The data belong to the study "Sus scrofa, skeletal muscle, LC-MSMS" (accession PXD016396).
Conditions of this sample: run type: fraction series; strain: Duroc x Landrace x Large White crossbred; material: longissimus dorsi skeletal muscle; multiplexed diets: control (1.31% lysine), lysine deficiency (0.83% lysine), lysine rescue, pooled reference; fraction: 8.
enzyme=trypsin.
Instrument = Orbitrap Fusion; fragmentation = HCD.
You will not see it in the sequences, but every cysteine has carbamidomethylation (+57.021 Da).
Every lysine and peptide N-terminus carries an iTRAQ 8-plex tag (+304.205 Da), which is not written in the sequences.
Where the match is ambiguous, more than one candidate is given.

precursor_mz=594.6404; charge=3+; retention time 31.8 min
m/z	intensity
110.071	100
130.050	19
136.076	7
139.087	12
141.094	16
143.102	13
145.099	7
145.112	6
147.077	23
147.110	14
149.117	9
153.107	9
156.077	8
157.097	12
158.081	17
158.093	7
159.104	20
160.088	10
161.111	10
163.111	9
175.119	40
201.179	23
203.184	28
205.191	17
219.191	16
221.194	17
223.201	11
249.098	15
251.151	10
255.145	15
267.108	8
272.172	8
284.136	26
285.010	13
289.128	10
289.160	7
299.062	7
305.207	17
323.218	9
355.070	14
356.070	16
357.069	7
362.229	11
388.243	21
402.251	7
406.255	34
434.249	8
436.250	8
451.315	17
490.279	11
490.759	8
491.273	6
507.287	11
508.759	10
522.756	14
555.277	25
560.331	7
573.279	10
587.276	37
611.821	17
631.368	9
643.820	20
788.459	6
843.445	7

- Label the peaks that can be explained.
  147.077: y1+ +Q
284.136: y2+ +H
406.255: b1+ +T
560.331: b3+ +PG
631.368: b4+ +A
522.756: b7++ +M[Oxidation]EH
587.276: b8++ +E
643.820: b9++ +L
130.050: y1-NH3+
267.108: y2-NH3+
843.445: b6-CH4SO+
110.071: imm. H

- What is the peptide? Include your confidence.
  TPGAM[Oxidation]EHELVLHQ 0.90; else TPGAMEH[Oxidation]ELVLHQ 0.05
The peaks do not settle the modification site.

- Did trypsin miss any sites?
  No site was missed.